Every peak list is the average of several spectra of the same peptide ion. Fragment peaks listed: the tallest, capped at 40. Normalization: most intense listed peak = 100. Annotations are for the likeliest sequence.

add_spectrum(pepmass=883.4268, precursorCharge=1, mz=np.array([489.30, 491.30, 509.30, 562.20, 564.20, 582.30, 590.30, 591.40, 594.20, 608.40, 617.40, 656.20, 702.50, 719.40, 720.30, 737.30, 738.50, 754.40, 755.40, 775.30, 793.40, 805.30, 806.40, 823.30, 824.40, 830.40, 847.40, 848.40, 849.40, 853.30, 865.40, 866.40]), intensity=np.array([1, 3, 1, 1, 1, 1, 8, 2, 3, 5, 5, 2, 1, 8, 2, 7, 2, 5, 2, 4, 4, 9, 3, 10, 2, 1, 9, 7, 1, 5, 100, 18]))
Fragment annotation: 590.30 b6-H2O, 719.40 b7-H2O, 865.40 precursor-H2O, 591.40 b6-H2O M+1, 720.30 b7-H2O M+1
What it could be:
#1 EHGANVEK 0.99
Modified residues: none | Chemical formula: C36H58N12O14 | Bond coverage: 0 of 7 | Organism: Gallus gallus | Order not fixed by the main ion series: E1-K8

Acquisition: Species sampled: Gallus gallus. Dissociation method: CID. The fragment scans are low resolution (about ±0.5 m/z).